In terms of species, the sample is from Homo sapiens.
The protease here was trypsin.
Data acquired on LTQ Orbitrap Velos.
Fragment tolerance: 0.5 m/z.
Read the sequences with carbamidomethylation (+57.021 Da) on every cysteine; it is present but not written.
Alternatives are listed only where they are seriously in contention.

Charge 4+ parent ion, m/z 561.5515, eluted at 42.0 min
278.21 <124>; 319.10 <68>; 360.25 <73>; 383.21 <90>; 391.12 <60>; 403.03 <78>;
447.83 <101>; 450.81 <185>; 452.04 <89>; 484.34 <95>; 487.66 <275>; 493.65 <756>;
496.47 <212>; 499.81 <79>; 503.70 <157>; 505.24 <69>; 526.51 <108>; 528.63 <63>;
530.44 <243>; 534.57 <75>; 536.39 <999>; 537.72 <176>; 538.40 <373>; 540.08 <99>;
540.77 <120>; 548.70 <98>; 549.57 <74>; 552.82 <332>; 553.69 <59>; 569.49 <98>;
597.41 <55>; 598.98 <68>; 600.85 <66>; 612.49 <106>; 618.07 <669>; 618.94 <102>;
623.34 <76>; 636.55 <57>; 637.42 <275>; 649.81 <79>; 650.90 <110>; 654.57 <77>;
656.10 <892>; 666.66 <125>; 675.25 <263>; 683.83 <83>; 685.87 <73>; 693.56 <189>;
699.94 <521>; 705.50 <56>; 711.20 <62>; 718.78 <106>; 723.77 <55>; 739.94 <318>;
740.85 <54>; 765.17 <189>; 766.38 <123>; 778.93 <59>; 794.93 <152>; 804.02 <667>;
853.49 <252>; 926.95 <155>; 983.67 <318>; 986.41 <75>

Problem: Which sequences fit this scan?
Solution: KLVHDKELAAEDEQVFLMK [very high]

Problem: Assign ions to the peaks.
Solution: 278.21 -> y2, 391.12 -> y3, 447.83 -> y7++, 450.81 -> b12+++, 493.65 -> b13+++, 536.39 -> b14+++, 538.40 -> y4, 618.07 -> b11++, 637.42 -> y5, 656.10 -> b17+++, 675.25 -> b12++, 699.94 -> b18+++, 739.94 -> b13++, 794.93 -> b14-H2O++, 804.02 -> b14++, 853.49 -> b15++, 926.95 -> b16++, 983.67 -> b17++

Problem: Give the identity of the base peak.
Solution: The m/z 536.39 peak is b14+++, meaning the first 14 residues (KLVHDKELAAEDEQ), charge 3+.